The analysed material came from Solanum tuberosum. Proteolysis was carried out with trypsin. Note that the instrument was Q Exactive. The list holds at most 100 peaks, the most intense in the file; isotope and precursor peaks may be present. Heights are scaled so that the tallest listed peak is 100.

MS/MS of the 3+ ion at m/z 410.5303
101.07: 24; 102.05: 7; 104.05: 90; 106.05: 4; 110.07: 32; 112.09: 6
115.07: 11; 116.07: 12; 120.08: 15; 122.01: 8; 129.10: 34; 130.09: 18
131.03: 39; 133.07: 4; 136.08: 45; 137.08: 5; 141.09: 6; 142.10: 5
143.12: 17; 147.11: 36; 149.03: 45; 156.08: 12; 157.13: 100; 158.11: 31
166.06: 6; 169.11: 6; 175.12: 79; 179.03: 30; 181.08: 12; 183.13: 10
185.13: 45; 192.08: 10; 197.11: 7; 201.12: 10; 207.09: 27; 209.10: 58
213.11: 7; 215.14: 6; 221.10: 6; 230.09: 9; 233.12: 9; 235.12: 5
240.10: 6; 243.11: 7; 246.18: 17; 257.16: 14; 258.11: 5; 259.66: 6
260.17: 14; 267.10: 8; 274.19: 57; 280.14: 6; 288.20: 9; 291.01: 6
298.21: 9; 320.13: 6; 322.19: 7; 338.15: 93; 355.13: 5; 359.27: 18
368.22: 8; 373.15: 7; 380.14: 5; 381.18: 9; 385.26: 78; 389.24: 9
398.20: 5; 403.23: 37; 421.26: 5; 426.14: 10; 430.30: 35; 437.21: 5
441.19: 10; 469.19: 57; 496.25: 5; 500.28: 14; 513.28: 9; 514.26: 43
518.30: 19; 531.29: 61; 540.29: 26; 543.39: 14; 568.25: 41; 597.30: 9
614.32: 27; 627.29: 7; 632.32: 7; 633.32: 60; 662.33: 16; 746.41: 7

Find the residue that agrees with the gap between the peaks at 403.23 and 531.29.
Measured gap 128.06 versus residue mass 128.06: a match to glutamine (Q).

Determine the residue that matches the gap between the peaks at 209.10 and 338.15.
With a residue mass of 129.04, glutamate (E) matches the gap of 129.05.

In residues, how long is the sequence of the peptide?
10 residues long.

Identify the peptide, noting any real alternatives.
1) AHEMVMQEVR	high, 99%

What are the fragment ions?
175.12 -> y1, 274.19 -> y2, 403.23 -> y3, 531.29 -> y4, 662.33 -> y5, 209.10 -> b2, 338.15 -> b3, 469.19 -> b4, 568.25 -> b5, 257.16 -> y2-NH3, 513.28 -> y4-H2O, 514.26 -> y4-NH3, 320.13 -> b3-H2O, 441.19 -> a4, 102.05 -> imm E, 104.05 -> imm M, 110.07 -> imm H, 112.09 -> imm R-NH3

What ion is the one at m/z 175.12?
Ion y1 is the peak at m/z 175.12: the last residue (R), charge 1+.

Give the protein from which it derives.
Putative heat shock protein (Q6PWH9), residues 140 to 149.